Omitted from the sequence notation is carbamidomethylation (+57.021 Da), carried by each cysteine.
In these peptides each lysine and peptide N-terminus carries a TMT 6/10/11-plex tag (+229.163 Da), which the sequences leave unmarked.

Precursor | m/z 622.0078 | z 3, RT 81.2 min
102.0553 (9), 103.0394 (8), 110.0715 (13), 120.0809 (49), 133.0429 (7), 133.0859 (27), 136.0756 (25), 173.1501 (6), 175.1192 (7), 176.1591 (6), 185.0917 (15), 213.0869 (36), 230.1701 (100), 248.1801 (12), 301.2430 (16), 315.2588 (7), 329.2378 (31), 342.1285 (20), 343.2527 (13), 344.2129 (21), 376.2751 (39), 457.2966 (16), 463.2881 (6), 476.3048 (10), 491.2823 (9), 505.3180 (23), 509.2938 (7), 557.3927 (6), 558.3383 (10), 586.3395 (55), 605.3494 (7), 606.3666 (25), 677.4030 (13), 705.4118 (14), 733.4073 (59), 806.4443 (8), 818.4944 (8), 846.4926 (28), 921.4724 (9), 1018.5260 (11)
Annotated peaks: y1 376.28, y2 505.32, y3 606.37, y4 677.40, y5 806.44, y6 921.47, y7 1018.53, b1 329.24, b2 457.30, b3 586.34, b4 733.41, b5 846.49, a1 301.24, a4 705.41, a5 818.49, int PD-CO 185.09, int PD 213.09, int PDE 342.13, Imm-E 102.06, Imm-F 120.08, intact tag 230.17
What it could be:
1. VQEFIPDEATEK (99%)
Modified residues: only the fixed ones
Molecular formula: C78[13C]8H136N16[15N]2O27
Calculated mass: 1863.0031 Da
Precursor mass error: -0.8 ppm
Intensity explained: 74%
Cleavages seen: 11 of 11
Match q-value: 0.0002
Taxon: Equus caballus
Measured neutral mass: 1863.002 Da
Cleavage: one end was not made by the enzyme
Order not shown by the fragments: none

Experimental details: Sample from Equus caballus. Saliva collected by Salivette; acetone precipitation, DTT reduction, iodoacetamide alkylation, trypsin digestion, TMT 6-plex labelling with pooled internal standard; nano-LC (UltiMate 3000 RSLCnano) with Q Exactive Plus MS/MS. Conditions of this sample: material: saliva; mixed conditions: acute abdominal disease and healthy horses with pooled internal standard. Protease: trypsin. Run on Q Exactive Plus.